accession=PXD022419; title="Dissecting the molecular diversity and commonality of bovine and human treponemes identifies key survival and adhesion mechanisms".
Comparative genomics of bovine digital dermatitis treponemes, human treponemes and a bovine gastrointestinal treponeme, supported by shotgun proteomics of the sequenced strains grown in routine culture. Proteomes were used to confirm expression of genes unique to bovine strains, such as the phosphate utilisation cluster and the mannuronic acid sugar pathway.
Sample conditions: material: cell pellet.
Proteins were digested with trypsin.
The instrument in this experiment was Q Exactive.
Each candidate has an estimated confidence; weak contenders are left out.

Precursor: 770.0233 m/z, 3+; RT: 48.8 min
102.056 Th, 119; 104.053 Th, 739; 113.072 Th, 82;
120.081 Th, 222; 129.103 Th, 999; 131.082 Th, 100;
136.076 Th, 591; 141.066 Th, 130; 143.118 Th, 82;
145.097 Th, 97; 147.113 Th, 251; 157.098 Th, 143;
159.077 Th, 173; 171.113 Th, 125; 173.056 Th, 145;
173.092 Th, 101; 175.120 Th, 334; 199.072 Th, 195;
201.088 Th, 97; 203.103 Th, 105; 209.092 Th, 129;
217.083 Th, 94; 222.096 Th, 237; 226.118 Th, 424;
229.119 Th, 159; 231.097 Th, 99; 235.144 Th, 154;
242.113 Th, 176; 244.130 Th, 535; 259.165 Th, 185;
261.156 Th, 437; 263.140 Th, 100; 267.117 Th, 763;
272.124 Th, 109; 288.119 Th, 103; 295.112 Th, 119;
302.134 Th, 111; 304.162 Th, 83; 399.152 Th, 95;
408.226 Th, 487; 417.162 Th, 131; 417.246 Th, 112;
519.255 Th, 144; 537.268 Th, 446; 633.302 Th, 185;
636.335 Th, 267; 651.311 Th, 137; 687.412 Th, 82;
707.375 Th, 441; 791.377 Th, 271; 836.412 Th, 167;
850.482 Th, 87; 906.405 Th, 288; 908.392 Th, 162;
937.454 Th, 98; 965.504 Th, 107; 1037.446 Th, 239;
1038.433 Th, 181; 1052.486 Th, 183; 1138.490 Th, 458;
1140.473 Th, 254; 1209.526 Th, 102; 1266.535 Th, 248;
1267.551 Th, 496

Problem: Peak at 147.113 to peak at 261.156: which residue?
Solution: The observed gap, 114.043, agrees with the residue mass of asparagine (N), 114.043.

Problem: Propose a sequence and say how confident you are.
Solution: MYDKLSGMTGTADTEAVEFNK
ID confidence: very strong

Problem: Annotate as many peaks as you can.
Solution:
y1	147.113
y2	261.156
y2++	131.082
y3	408.226
y4	537.268
y5	636.335
y6	707.375
y7	836.412
y8	937.454
y9	1052.486
b2	295.112
b5	651.311
y1-H2O	129.103
y2-NH3	244.130
y4-H2O	519.255
b5-H2O	633.302
b8-H2O	908.392
a2	267.117
int. TG-H2O	141.066
int. AV-CO	143.118
int. TA-CO	145.097
int. TG	159.077
int. AV	171.113
int. TA	173.092
int. DT-H2O	199.072
int. EA	201.088
int. TE-CO	203.103
int. DT	217.083
int. VE	229.119
int. TE	231.097
int. TAD	288.119
int. TEA	302.134
int. ADTE	417.162
immonium E	102.056
immonium M	104.053
immonium F	120.081
immonium Y	136.076

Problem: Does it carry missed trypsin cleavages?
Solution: The number of missed sites is 1: after K4.

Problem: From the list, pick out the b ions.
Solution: b2 and b5.

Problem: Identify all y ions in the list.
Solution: y1, y2, y3, y4, y5, y6, y7, y8 and y9.